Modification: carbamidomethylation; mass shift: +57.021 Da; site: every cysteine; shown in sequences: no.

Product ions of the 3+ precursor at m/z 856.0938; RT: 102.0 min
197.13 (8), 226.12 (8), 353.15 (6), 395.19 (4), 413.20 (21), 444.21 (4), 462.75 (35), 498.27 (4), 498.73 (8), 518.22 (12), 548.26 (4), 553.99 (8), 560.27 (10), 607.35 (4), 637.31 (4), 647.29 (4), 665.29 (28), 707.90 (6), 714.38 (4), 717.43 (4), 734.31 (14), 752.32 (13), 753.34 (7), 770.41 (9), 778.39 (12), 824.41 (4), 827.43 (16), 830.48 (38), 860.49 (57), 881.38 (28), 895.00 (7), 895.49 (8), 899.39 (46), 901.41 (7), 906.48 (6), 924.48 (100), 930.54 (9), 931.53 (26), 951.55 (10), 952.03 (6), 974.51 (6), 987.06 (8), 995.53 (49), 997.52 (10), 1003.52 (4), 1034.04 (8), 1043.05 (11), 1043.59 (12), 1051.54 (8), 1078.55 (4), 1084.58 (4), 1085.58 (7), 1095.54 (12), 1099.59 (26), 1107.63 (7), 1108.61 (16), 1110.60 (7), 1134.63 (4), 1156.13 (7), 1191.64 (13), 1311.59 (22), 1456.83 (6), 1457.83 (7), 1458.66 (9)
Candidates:
1. DPSAFFSFPVTDFIAPGYSM(ox)IIK (confidence 0.98)
Modifications: oxidation on M20; Calculated mass: 2565.2502 Da; Share of listed intensity explained: 60%; Bonds covered: 11 of 22; From protein: Bromodomain-containing protein 7 (BRD7, Q9NPI1); Position in protein: 151-173; Organism: Homo sapiens; Neutral mass: 2565.260 Da; Stretches of unproven order: D1-F5, P9-D12, S19-K23
Peak labels:
* 607.35 = y5
* 770.41 = y6 +Y
* 827.43 = y7 +G
* 924.48 = y8 +P
* 462.75 = y8 2+
* 995.53 = y9 +A
* 498.27 = y9 2+
* 1108.61 = y10 +I
* 518.22 = b5
* 665.29 = b6 +F
* 752.32 = b7 +S
* 899.39 = b8 +F
* 1311.59 = b12
* 1458.66 = b13 +F
* 860.49 = y8-CH4SO
* 906.48 = y8-H2O
* 353.15 = b4-H2O
* 734.31 = b7-H2O
* 881.38 = b8-H2O
* 197.13 = internal-PV
* 226.12 = internal-APG
* 413.20 = internal-PVTD
* 560.27 = internal-PVTDF

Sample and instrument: The sample was prepared from Homo sapiens. Conditions of this sample: strain: U2OS; treatment: hydroxyurea; time: 2 h; extract: His10-SUMO-2 conjugate purification (denaturing). Peptides were generated by digestion with trypsin. Precursors were fragmented using HCD.